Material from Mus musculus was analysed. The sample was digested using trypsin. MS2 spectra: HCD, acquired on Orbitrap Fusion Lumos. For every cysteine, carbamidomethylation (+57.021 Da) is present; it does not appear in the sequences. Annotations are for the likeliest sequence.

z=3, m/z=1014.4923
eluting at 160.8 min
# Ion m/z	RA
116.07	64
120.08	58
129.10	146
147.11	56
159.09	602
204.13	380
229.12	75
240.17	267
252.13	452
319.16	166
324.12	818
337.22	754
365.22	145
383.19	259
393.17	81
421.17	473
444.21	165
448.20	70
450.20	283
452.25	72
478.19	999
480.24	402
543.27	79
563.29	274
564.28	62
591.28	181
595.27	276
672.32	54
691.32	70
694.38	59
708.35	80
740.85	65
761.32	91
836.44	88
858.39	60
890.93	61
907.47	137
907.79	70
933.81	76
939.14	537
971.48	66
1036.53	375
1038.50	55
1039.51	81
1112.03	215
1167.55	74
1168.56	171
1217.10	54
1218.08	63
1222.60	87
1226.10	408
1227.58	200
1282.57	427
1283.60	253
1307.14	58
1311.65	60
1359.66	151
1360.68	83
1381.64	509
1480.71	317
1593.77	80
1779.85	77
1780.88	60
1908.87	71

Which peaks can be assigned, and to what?
* 147.11 = y1
* 204.13 = y2
* 319.16 = y3
* 448.20 = y4
* 595.27 = y5
* 708.35 = y6
* 836.44 = y7
* 1038.50 = y9
* 1167.55 = y10
* 1282.57 = y11
* 1381.64 = y12
* 691.32 = y12²⁺
* 1480.71 = y13
* 740.85 = y13²⁺
* 1593.77 = y14
* 1779.85 = y15
* 1112.03 = y19²⁺
* 1226.10 = y21²⁺
* 1359.66 = y24²⁺
* 939.14 = y25³⁺
* 324.12 = b3
* 421.17 = b4
* 478.19 = b5
* 591.28 = b6
* 129.10 = y1-H2O
* 1217.10 = y21-H2O²⁺
* 393.17 = a4
* 450.20 = a5
* 229.12 = int ID
* 252.13 = int PPG
* 365.22 = int PPGI
* 383.19 = int PGID
* 444.21 = int DLTN
* 480.24 = int PPGID
* 120.08 = immonium F
* 159.09 = immonium W

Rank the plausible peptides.
(-17.03)-QDPPGIDLTNVEWLVVDESDKLFEDGK
Match confidence: almost certain